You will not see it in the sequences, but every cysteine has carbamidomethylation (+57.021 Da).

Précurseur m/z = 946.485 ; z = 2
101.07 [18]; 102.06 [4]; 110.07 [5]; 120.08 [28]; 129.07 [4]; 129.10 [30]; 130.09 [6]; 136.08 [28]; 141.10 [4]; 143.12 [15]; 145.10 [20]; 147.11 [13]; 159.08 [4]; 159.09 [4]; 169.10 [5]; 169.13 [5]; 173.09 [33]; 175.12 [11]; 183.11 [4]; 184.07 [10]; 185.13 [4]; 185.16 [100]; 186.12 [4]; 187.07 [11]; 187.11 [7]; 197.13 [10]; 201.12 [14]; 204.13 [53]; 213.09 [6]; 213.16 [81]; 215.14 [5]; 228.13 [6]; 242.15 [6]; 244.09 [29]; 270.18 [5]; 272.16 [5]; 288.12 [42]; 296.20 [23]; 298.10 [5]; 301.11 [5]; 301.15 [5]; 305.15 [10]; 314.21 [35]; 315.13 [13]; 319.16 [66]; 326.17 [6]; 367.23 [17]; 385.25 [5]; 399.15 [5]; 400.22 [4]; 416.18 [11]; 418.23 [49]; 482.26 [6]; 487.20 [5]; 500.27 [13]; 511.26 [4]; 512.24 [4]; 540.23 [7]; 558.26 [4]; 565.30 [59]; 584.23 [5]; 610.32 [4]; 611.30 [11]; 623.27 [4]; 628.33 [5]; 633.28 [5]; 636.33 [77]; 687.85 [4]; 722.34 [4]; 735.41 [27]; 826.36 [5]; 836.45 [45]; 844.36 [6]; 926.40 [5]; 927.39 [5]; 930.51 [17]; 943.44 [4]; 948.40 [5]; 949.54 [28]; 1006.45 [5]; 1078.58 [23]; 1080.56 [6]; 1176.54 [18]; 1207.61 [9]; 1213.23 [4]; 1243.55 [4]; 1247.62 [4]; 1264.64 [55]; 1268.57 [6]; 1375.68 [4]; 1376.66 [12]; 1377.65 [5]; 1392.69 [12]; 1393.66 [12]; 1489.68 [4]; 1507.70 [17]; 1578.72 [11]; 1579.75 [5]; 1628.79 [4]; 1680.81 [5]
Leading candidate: LVTADQGEELTVAFVDGK (very strong)
Explained intensity: 77% | Bond coverage: 16 of 17 | Protein match: FAS1 domain-containing protein (D9Q98_005864, A0A9D4TXN0) | Precursor neutral mass: 1890.955 Da
Assignments:
185.16,a2
213.16,b2
636.33,y6
319.16,y3
565.30,y5
1264.64,y12
204.13,y2
418.23,y4
836.45,y8
288.12,int. TAD
314.21,b3
173.09,int. TA
129.10,y1-H2O
244.09,int. DQ
120.08,immonium F
949.54,y9
735.41,y7
1078.58,y10
296.20,b3-H2O
145.10,int. TA-CO
101.07,immonium Q
367.23,b4-H2O
201.12,int. VT
147.11,y1
500.27,b5
315.13,int. ADQ
1392.69,y13
187.07,int. AD
611.30,b6-NH3
416.18,int. TADQ
197.13,int. LT-H2O
1207.61,y11
187.11,y2-NH3
130.09,y1-NH3
482.26,b5-H2O
628.33,b6
301.11,int. DQG
215.14,int. LT
926.40,b9-NH3
272.16,int. VTA
385.25,b4
301.15,y3-H2O
183.11,int. VT-H2O
159.08,int. AD-CO
1375.68,y13-NH3
1247.62,y12-NH3
186.12,y2-H2O
400.22,y4-H2O
687.85,y13-H2O++
610.32,b6-H2O
943.44,b9
102.06,immonium E

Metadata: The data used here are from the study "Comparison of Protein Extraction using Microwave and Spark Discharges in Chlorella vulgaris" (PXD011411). Sample species: Chlorella vulgaris. Experimental condition: material: whole cells; treatment: spark discharge; extract: pellet; time: directly processed. Protein cleavage by trypsin. Acquisition: HCD on Q Exactive.